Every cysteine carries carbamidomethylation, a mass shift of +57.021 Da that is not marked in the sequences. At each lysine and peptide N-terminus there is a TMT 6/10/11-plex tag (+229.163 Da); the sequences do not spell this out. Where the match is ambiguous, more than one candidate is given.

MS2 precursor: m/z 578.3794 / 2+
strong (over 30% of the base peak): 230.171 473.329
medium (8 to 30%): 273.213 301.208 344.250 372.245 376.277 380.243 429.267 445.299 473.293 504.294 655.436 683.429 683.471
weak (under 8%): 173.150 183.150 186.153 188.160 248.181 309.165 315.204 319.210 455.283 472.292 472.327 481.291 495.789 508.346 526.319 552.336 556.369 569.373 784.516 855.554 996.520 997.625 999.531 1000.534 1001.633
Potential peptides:
  AATPIPK, 0.50
  AATPLPK, 0.50
Measured neutral mass: 1154.744 Da
Labelled peaks for the leading candidate: 230.171 (cleaved tag) | 273.213 (a1) | 301.208 (b1) | 344.250 (a2) | 372.245 (b2) | 376.277 (y1) | 445.299 (a3) | 455.283 (b3-H2O) | 473.293 (b3) | 473.329 (y2) | 552.336 (b4-H2O) | 569.373 (parent-H2O²⁺) | 655.436 (a5) | 683.429 (b5) | 683.471 (y4) | 784.516 (y5) | 855.554 (y6)

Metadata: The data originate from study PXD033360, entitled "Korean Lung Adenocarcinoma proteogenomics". Sample origin: Homo sapiens. Sample conditions: material: lung tissue; clinical group: never-smoker lung adenocarcinoma without EGFR or ALK alteration; extract: tryptic peptides, high-pH reversed-phase fraction, global proteome; fraction: 11. Digest: trypsin. The spectra come from Q Exactive, and fragmentation was by HCD.